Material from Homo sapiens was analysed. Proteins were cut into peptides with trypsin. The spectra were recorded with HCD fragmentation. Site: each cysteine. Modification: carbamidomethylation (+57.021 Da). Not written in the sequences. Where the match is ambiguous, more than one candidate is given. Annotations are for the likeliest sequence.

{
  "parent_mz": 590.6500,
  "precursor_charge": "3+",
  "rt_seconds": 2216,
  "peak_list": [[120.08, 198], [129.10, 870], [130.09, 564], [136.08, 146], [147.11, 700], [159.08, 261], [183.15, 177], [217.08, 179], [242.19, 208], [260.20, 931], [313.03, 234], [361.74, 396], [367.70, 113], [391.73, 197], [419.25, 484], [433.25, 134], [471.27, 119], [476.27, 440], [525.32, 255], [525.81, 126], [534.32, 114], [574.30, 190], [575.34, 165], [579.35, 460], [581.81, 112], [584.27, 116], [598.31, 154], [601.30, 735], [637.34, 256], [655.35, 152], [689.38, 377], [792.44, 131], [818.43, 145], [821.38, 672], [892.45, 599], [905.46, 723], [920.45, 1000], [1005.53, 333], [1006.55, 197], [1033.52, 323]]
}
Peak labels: 147.11 -> y1 | 260.20 -> y2 | 476.27 -> y4 | 575.34 -> y5 | 689.38 -> y6 | 818.43 -> y7 | 905.46 -> y8 | 792.44 -> y14++ | 471.27 -> b4 | 655.35 -> b6 | 433.25 -> b8++ | 598.31 -> b11++ | 129.10 -> y1-H2O | 130.09 -> y1-NH3 | 242.19 -> y2-H2O | 637.34 -> b6-H2O | 367.70 -> b7-H2O++ | 159.08 -> a2
Likeliest peptide: Q[+0.9840]GKRPSPLSENVSELK, probability 0.99
Mods: deamidation on Q1
Calculated monoisotopic mass: 1768.9319 Da
From protein: Cell division cycle-associated protein 3 (CDCA3, Q99618)
Residues: 217-232
Measured neutral mass: 1768.928 Da
Stretches of unproven order: Q1-G2, K3-R4, P5-S6, P7-L8, S13-E14